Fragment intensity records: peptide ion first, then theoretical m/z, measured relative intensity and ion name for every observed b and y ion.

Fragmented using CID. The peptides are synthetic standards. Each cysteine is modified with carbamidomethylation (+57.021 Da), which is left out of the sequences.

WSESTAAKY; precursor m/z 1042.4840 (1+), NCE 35
310.176|8 (y2);381.213|14 (y3);403.161|6 (b3);452.250|30 (y4);490.193|8 (b4);553.298|16 (y5);591.241|10 (b5);640.330|44 (y6);662.278|46 (b6);733.315|87 (b7)
769.373|29 (y7);856.405|11 (y8);861.410|100 (b8)

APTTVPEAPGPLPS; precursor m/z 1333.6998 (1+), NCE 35
470.261|2 (y5);567.314|69 (y6);638.351|20 (y7);696.356|2 (b7);767.393|16 (y8);864.446|100 (y9);921.468|2 (b10);963.515|7 (y10);1064.562|2 (y11);1131.604|33 (b12)
1165.610|2 (y12);1228.657|7 (b13)

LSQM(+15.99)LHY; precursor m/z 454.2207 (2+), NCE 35
182.081|100 (y1);201.123|33 (b2);319.140|18 (y2);329.182|3 (b3);354.163|85 (y5++);363.684|54 (b6++);397.679|28 (y6++);432.224|33 (y3);476.217|10 (b4);579.260|36 (y4)
589.301|10 (b5);707.318|72 (y5);726.360|79 (b6);794.350|51 (y6)

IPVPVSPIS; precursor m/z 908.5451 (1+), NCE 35
310.213|3 (b3);316.187|16 (y3);403.219|13 (y4);407.265|2 (b4);506.334|6 (b5);593.366|26 (b6);599.340|100 (y6);690.419|5 (b7);698.408|7 (y7);795.461|10 (y8)
803.503|33 (b8)

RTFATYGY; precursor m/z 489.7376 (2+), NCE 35
182.081|47 (y1);239.103|61 (y2);258.156|8 (b2);370.690|2 (b6++);399.201|26 (b7++);402.166|56 (y3);405.224|5 (b3);476.262|20 (b4);503.214|13 (y4);574.251|4 (y5)
577.309|62 (b5);721.319|8 (y6);740.373|100 (b6);797.394|93 (b7);822.367|6 (y7)

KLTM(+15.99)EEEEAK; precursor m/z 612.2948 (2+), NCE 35
218.150|39 (y2);242.186|11 (b2);343.234|4 (b3);347.193|9 (y3);441.181|2 (y7++);476.235|19 (y4);490.269|9 (b4);491.705|11 (y8++);539.242|7 (b9++);548.247|7 (y9++)
605.278|13 (y5);734.320|13 (y6);748.355|15 (b6);877.397|22 (b7);881.356|13 (y7);982.403|72 (y8);1006.440|100 (b8);1077.477|44 (b9);1095.487|65 (y9)

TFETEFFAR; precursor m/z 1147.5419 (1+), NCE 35
378.166|7 (b3);393.224|3 (y3);540.293|56 (y4);608.256|7 (b5);669.336|5 (y5);755.325|8 (b6);770.383|100 (y6);899.426|9 (y7);902.393|3 (b7);973.430|6 (b8)
1046.494|7 (y8)

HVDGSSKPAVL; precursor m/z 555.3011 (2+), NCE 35
231.170|6 (y2);237.135|40 (b2);351.213|4 (y7++);352.162|11 (b3);399.260|17 (y4);404.701|2 (b8++);409.183|6 (b4);440.220|6 (b9++);486.772|2 (y10++);489.754|100 (b10++)
496.215|6 (b5);527.355|9 (y5);583.247|4 (b6);614.387|4 (y6);701.419|2 (y7);711.342|23 (b7);758.441|15 (y8);873.468|85 (y9);972.536|11 (y10);978.500|4 (b10)